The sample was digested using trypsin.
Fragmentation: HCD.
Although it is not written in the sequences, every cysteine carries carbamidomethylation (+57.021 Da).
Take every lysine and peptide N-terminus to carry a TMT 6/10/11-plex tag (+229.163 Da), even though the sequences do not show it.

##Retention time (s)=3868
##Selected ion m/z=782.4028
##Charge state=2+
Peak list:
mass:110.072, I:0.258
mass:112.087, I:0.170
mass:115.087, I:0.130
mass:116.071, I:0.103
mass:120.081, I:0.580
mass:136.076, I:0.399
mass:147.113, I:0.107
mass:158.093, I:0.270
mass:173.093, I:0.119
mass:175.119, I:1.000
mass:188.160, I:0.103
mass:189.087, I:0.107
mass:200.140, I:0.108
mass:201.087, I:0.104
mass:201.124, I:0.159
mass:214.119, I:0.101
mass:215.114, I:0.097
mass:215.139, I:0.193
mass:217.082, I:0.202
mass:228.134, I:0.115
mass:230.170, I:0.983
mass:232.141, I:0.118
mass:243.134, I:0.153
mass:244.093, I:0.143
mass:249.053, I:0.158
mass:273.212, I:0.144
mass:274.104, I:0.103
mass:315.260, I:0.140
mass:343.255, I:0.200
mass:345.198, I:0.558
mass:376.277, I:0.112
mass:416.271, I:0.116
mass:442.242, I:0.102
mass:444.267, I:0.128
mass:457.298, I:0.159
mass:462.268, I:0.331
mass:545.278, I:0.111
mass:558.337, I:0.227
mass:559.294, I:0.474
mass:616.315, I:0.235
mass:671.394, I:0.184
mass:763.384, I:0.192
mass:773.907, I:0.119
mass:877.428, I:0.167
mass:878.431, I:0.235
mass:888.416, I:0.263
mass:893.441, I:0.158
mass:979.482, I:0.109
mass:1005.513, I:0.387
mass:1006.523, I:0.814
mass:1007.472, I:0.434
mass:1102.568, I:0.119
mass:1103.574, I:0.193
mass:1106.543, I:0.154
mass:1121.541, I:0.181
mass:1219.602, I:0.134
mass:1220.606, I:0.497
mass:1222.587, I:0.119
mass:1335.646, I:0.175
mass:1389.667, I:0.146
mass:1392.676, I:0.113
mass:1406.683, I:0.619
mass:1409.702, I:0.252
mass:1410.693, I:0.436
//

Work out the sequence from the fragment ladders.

Precursor m/z 782.4028 at 2+ works out to 1562.791 Da neutral mass.

The y ions, taken from the C-terminus, build up from water plus a proton (19.018):
y1 175.119: +156.101 = R
y2 232.141: +57.022 = G
y? 558.337: +326.196 = a gap, left open
y? 1005.513: +447.176 = a gap, left open
Whole peptide (MH+) minus the last y ion: 558.29 = a gap, left open

The b series goes from the N-terminus, and its starting value is a proton (1.007):
b1 345.198: +344.191 = D with the terminal +229.16
b2 444.267: +99.069 = V
b3 559.294: +115.027 = D
b4 616.315: +57.021 = G
b5 763.384: +147.069 = F
b6 877.428: +114.044 = N

The complement of y 558.337 lies 129.04 from b 877.428: E

Combined: DVDGFNE[326.196 Da]GR. These steps give only the mass of each gap.

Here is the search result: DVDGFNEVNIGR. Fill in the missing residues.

- VNI: calculated 326.195, observed 326.196
Calculated mass 1562.789 Da; observed 1562.791 Da.

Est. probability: 0.99
Annotation: 112.087 = imm. R-NH3; 120.081 = imm. F; 158.093 = y(1)-NH3+; 175.119 = y(1)+; 215.114 = y(2)-NH3+; 230.170 = intact tag; 232.141 = y(2)+; 345.198 = b(1)+; 416.271 = a(2)+; 442.242 = y(4)-NH3+; 444.267 = b(2)+; 558.337 = y(5)+; 559.294 = b(3)+; 616.315 = b(4)+; 763.384 = b(5)+; 877.428 = b(6)+; 1005.513 = y(9)+